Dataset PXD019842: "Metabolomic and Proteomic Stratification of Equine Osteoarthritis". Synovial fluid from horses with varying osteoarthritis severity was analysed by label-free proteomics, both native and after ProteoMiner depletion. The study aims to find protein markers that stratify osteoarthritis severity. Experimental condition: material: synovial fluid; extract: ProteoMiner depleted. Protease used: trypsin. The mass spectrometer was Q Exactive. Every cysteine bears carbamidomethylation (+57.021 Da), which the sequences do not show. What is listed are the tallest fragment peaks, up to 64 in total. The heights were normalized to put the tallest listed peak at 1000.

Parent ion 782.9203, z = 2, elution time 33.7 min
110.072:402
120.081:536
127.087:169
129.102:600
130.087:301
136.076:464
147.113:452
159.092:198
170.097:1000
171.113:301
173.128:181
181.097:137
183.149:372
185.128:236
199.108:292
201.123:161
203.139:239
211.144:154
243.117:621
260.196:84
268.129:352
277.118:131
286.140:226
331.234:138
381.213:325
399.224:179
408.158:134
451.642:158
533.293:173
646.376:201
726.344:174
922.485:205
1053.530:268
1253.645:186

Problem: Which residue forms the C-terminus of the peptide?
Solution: K, that is, lysine.

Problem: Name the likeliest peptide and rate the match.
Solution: LPTSIMFEISDALK (0.99)

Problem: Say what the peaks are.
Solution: 129.102 -> y1-H2O, 120.081 -> imm. F, 147.113 -> y1, 183.149 -> a2, 268.129 -> internal-PTS-H2O, 381.213 -> b4-H2O, 130.087 -> y1-NH3, 1053.530 -> y9, 286.140 -> internal-PTS, 922.485 -> y8, 646.376 -> y6, 1253.645 -> y11, 399.224 -> b4, 533.293 -> y5, 211.144 -> b2, 331.234 -> y3, 408.158 -> internal-MFE, 260.196 -> y2

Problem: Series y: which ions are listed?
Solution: y1, y2, y3, y5, y6, y8, y9 and y11.